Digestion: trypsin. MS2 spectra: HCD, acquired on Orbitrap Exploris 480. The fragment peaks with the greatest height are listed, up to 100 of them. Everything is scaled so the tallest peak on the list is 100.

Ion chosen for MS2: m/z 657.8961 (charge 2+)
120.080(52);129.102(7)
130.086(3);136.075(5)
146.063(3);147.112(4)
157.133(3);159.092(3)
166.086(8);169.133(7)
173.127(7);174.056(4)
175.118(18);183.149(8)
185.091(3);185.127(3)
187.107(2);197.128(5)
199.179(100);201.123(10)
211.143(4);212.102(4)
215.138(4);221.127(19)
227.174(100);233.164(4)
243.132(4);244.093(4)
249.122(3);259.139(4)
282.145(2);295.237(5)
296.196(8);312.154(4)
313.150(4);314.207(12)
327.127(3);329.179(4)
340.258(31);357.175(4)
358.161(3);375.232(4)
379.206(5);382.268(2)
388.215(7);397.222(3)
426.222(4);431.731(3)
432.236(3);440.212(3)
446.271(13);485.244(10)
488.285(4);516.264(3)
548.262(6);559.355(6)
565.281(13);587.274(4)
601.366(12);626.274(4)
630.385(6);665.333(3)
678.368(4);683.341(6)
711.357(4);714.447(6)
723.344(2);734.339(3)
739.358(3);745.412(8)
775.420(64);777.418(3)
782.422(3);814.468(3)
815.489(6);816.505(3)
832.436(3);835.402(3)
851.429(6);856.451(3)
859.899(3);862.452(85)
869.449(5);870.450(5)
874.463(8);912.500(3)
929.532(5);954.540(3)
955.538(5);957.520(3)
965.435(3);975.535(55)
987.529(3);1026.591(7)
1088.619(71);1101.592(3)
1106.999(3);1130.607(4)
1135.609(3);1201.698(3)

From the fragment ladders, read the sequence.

The uncharged mass of the precursor at m/z 657.8961 (2+) is 1313.778 Da.

From the C-terminus, the y series, with water plus one proton (19.018) as its origin:
y1 175.118: +156.100 = R
y3 379.206: +204.088 = a gap that could be F + G
y4 565.281: +186.075 = W
y5 678.368: +113.087 = L/I
y6 775.420: +97.052 = P
y7 862.452: +87.032 = S
y8 975.535: +113.083 = L/I
y9 1088.619: +113.084 = L/I
y10 1201.698: +113.079 = L/I
From the last y ion to the whole peptide (MH+): 113.09 = L/I

b ladder as read from the N-terminus, with a proton (1.007) as the base:
b2 227.174: +226.167 = a mass that would fit L/I + L/I
b3 340.258: +113.084 = L/I

That gives LLLLSPLW<gap 204.088>R; these steps do not settle the rest. L is written for L/I.

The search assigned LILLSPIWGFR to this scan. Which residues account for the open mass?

Gap 204.088 -> GF (204.090)
The whole peptide comes to 1313.786 Da, against 1313.778 measured.

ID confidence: secure
Ions assigned: y1 = 175.118, y3 = 379.206, y4 = 565.281, y5 = 678.368, y6 = 775.420, y6++ = 388.215, y7 = 862.452, y7++ = 431.731, y8 = 975.535, y9 = 1088.619, y10 = 1201.698, b2 = 227.174, b3 = 340.258, y4-NH3 = 548.262, y8-H2O = 957.520, a2 = 199.179, LS-CO internal = 173.127, PI-CO internal = 183.149, SP internal = 185.091, LS internal = 201.123, PI internal = 211.143, LLS-H2O internal = 296.196, LLS internal = 314.207, PIW internal = 397.222, imm F = 120.080, imm W = 159.092